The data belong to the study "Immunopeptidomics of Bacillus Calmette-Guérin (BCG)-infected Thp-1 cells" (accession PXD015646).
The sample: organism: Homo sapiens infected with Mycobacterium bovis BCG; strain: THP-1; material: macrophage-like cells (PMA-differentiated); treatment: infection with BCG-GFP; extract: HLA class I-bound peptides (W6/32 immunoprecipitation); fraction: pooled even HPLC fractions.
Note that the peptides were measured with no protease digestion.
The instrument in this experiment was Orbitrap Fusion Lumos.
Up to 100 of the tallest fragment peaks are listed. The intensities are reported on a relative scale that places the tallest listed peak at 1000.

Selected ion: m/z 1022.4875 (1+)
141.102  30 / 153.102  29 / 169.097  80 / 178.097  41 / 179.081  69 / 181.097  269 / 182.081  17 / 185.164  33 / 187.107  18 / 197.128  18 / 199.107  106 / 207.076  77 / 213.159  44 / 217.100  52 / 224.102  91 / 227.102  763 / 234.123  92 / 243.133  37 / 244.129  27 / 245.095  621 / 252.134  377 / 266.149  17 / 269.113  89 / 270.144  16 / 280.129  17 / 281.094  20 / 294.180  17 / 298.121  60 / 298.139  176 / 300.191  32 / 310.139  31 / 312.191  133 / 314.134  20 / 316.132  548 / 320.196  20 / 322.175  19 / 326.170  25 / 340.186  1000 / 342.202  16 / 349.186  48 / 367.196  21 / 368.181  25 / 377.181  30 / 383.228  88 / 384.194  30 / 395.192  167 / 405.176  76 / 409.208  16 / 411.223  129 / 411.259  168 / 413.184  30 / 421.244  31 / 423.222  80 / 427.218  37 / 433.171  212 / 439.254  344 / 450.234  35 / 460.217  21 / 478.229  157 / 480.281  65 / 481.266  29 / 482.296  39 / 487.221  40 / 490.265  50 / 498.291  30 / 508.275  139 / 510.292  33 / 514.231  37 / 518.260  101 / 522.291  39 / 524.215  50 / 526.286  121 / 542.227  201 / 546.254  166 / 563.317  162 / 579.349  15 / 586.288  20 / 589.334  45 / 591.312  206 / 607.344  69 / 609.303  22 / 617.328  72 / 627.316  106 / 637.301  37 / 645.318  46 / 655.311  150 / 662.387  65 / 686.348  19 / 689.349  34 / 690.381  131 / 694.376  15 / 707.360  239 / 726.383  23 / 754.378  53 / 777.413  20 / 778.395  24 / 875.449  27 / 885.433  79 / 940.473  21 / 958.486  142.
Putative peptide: M(+15.99)PAPEIVSY
Assignment confidence: very strong
Modified residues: oxidation on M1
Calculated monoisotopic mass: 1021.4790 Da
Precursor error: +1.2 ppm
Bonds covered: 8 of 8
Protein match: Zinc finger and BTB domain-containing protein 43 (ZBTB43, O43298)
Position in protein: 95-103
Precursor neutral mass: 1021.480 Da
Order not fixed by the main ion series: none
Annotation:
m/z 181.097: b2-CH4SO
m/z 182.081: y1
m/z 217.100: a2
m/z 245.095: b2
m/z 252.134: b3-CH4SO
m/z 266.149: PAP internal
m/z 269.113: y2
m/z 280.129: APE-H2O internal
m/z 298.139: APE internal
m/z 300.191: IVS internal
m/z 316.132: b3
m/z 322.175: PEI-H2O internal
m/z 340.186: PEI internal
m/z 342.202: EIV internal
m/z 349.186: b4-CH4SO
m/z 368.181: y3
m/z 395.192: PAPE internal
m/z 411.223: APEI internal
m/z 413.184: b4
m/z 439.254: PEIV internal
m/z 478.229: b5-CH4SO
m/z 481.266: y4
m/z 508.275: PAPEI internal
m/z 514.231: a5
m/z 524.215: b5-H2O
m/z 526.286: PEIVS internal
m/z 542.227: b5
m/z 591.312: b6-CH4SO
m/z 607.344: PAPEIV internal
m/z 627.316: a6
m/z 637.301: b6-H2O
m/z 655.311: b6
m/z 689.349: y6-H2O
m/z 690.381: b7-CH4SO
m/z 707.360: y6
m/z 726.383: a7
m/z 754.378: b7
m/z 777.413: b8-CH4SO
m/z 778.395: y7
m/z 875.449: y8
m/z 958.486: precursor-CH4SO